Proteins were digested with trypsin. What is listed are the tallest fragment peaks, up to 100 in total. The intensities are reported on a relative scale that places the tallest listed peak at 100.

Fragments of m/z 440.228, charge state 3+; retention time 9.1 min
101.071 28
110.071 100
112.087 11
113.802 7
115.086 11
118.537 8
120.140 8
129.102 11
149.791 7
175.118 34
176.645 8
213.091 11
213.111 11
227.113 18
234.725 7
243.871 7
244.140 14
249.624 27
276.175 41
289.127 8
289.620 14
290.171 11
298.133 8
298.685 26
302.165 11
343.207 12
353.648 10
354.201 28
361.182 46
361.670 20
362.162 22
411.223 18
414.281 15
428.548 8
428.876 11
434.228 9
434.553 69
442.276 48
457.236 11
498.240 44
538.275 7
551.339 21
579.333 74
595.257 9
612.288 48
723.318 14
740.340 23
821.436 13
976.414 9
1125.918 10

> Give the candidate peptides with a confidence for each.
SRVVHQNHGER
Reliability: almost certain

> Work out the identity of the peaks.
101.071 immonium Q; 110.071 immonium H; 112.087 immonium R-NH3; 175.118 y1; 227.113 b2-NH3; 244.140 b2; 249.624 y4^2; 290.171 b5^2; 298.133 y5-NH3^2; 343.207 b3; 354.201 b6^2; 361.182 y3; 361.670 y6-H2O^2; 362.162 y6-NH3^2; 411.223 b7^2; 414.281 a4; 434.228 precursor-H2O^3; 434.553 precursor-NH3^3; 442.276 b4; 498.240 y4; 538.275 y9^2; 551.339 a5; 579.333 b5; 595.257 y5-NH3; 612.288 y5; 723.318 y6-NH3; 740.340 y6; 821.436 b7

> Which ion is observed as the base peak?
The ion immonium H accounts for m/z 110.071: the immonium ion of histidine.

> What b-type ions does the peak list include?
b2, b3, b4, b5, b6 and b7.